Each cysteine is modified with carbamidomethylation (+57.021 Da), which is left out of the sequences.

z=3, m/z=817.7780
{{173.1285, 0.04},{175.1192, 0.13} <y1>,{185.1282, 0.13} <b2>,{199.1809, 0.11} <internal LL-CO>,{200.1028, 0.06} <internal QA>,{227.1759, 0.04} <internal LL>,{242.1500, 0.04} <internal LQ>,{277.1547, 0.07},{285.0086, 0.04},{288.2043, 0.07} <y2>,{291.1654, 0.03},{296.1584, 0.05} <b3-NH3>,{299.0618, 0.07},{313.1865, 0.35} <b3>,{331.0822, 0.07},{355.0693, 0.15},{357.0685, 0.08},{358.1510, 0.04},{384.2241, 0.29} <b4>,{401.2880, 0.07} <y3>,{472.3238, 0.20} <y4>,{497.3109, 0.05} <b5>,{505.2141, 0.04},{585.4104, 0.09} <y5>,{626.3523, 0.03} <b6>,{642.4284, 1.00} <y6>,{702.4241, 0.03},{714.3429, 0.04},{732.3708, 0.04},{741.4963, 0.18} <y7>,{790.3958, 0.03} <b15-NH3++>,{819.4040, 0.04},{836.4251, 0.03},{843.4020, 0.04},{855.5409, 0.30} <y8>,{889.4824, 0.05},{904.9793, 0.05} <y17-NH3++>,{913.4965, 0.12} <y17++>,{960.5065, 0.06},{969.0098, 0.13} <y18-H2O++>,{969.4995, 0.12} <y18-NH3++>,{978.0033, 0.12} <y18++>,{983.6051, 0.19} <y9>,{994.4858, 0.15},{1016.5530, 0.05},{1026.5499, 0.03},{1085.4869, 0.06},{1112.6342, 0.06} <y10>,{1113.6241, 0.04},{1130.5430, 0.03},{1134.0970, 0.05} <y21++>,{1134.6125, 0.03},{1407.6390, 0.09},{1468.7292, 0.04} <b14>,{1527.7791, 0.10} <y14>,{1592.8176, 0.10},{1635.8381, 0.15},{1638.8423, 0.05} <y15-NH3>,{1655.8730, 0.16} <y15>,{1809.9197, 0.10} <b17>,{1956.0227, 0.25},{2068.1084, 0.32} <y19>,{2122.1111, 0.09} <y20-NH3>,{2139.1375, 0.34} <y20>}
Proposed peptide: ALQAIEGLKGDNEEQNVGIALLR (confidence 0.99)
Chemical formula: C105H179N31O36; Theoretical neutral mass: 2450.3129 Da; Precursor error: -0.3 ppm; Cleavages seen: 17 of 22; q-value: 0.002; Taxon: Pseudomonas aeruginosa

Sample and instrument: Source species: Pseudomonas aeruginosa BWHPSA046. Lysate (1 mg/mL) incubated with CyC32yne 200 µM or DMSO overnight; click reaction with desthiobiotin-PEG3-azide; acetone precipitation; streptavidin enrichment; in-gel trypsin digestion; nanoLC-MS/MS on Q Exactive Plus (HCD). Recorded for this sample: strain: PAO1; material: total cell lysate; extract: streptavidin enrichment of desthiobiotin-clicked proteins. The protein sample was treated with trypsin for digestion. The mass spectrometer used for acquisition was Q Exactive Plus. Processing: isotope clusters collapsed and converted to charge 1; other peaks left as measured.